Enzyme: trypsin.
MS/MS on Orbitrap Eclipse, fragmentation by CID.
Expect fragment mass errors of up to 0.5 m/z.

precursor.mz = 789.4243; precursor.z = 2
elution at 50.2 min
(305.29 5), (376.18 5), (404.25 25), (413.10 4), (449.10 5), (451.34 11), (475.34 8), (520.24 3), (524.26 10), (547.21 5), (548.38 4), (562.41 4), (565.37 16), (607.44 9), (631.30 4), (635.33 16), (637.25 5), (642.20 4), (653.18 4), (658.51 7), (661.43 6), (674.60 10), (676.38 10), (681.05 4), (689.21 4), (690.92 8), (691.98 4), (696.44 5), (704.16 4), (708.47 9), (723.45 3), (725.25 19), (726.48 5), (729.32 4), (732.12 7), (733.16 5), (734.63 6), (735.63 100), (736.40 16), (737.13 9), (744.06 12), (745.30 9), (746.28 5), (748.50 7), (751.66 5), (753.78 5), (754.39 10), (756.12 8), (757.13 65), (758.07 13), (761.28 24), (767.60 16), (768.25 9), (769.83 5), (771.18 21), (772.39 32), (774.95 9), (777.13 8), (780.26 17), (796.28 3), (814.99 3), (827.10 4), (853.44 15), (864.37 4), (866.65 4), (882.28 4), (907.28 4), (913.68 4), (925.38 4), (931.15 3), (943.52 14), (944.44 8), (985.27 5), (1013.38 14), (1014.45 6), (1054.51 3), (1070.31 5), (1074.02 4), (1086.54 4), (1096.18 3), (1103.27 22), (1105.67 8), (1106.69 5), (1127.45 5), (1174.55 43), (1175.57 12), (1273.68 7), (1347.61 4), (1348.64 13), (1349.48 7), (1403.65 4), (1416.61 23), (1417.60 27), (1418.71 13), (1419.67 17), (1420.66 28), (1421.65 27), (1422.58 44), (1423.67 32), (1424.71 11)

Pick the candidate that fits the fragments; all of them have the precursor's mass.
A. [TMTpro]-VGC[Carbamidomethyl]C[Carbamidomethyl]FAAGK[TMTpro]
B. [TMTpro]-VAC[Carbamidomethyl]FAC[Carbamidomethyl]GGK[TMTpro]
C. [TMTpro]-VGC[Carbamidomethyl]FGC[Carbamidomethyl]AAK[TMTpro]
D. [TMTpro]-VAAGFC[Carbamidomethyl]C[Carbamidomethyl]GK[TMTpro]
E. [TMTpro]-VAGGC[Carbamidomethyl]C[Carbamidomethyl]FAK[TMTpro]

B, sequence [TMTpro]-VAC[Carbamidomethyl]FAC[Carbamidomethyl]GGK[TMTpro]. Matched b and y ions per candidate: 5 for A, 14 for B, 7 for C, 7 for D and 6 for E.

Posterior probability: 0.99
Fragment matches:
a_1: 376.18
b_1: 404.25
y_1: 451.34
b_2: 475.34
y_3: 565.37
a_3: 607.44
b_3: 635.33
y_4: 725.25
a_4: 754.39
precursor-H2O²⁺: 780.26
b_5: 853.44
y_6: 943.52
y_6 iso1: 944.44
b_6: 1013.38
b_6 iso1: 1014.45
y_7-NH3: 1086.54
b_8: 1127.45
y_8: 1174.55
y_8 iso1: 1175.57